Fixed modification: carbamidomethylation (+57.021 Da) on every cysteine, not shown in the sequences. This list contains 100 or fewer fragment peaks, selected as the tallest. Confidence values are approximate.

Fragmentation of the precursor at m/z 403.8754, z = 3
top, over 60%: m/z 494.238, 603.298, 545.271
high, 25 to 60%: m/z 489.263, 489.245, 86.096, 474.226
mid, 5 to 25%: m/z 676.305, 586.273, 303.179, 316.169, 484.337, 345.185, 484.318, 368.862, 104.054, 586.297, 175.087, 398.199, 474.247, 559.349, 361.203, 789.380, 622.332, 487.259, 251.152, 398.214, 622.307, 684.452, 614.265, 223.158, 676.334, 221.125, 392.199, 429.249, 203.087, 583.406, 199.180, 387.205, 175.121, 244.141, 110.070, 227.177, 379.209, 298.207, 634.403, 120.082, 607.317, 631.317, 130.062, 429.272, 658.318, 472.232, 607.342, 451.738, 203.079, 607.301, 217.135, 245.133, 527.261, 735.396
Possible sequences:
1. HIQDLNWQR	confident
Modified residues: none; Elemental formula: C53H80N18O15; Theoretical neutral mass: 1208.6051 Da; Precursor error: -0.6 ppm; Explained intensity: 40%; Bonds covered: 7 of 8; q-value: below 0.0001; From protein: Pre-mRNA-splicing factor SPF27 (BCAS2, O75934); Taxon: Homo sapiens; Order taken from the database: H1-I2
Fragment annotation: imm L/I = 86.096 | imm H = 110.070 | y1 = 175.121 | a2 = 223.158 | y3²⁺ = 245.133 | b2 = 251.152 | y2 = 303.179 | b3-H2O = 361.203 | b3 = 379.209 | p-NH3³⁺ = 398.199 | y3-NH3 = 472.232 | y3 = 489.263 | b4 = 494.238 | y4-NH3 = 586.273 | y4 = 603.298 | b5 = 607.317

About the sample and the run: Biological source: Homo sapiens. Sample details: material: induced pluripotent stem cells; strain: 32R1-P32. Proteins were cut into peptides with trypsin. Analysis was carried out on TripleTOF 5600.